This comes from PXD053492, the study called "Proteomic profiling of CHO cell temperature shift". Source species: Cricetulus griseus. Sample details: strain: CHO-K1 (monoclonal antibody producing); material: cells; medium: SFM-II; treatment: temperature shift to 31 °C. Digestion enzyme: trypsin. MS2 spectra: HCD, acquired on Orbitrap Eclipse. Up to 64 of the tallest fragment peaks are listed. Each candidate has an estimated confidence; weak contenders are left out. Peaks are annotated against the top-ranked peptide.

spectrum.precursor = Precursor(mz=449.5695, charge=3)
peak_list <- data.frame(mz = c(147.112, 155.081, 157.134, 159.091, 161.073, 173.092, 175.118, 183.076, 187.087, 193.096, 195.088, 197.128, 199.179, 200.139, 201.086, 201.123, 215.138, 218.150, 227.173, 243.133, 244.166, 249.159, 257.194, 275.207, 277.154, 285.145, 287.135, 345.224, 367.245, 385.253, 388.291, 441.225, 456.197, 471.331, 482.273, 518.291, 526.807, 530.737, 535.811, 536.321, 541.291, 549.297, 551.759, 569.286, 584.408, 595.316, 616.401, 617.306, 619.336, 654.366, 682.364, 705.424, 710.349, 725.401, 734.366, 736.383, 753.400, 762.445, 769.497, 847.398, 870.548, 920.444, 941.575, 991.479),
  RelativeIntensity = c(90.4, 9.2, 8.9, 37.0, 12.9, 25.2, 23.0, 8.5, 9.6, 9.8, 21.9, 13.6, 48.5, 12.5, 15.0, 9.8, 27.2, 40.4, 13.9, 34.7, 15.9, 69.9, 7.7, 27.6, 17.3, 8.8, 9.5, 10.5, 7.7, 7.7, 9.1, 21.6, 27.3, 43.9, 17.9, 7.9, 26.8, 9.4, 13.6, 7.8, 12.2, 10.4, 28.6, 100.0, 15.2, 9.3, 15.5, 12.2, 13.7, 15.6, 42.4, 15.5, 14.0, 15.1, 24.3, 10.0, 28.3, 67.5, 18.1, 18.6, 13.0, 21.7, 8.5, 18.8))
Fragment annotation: 147.11 [y1]; 275.21 [y2]; 518.29 [y4]; 619.34 [y5]; 734.37 [y6]; 920.44 [y7]; 991.48 [y8]; 617.31 [y10 2+]; 227.17 [b2]; 257.19 [y2-H2O]; 551.76 [y9-H2O 2+]; 595.32 [b5-H2O]; 710.35 [b6-H2O]; 199.18 [a2]; 159.09 [immonium W]
Sequence: ILEAWDTNEKK [near certain]
Formula: C60H95N15O20 | Precursor error: -0.8 ppm | Explained intensity: 27% | Backbone bonds with an ion: 9 of 10 | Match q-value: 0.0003 | Source protein: Serine/threonine-protein phosphatase 6 regulatory subunit 3 isoform X1 (Ppp6r3, A0A9J7JKW5) | Protein positions: 437-447 | Species: Cricetulus griseus | Order not fixed by the main ion series: N8-E9
Probable second peptide in the scan: HGFNLLAK, charge 2, m/z 450.26; its peaks: 195.09 [b2]; 218.15 [y2]; 456.20 [b4]; 682.36 [b6]; 705.42 [y6]; 753.40 [b7]; 762.45 [y7]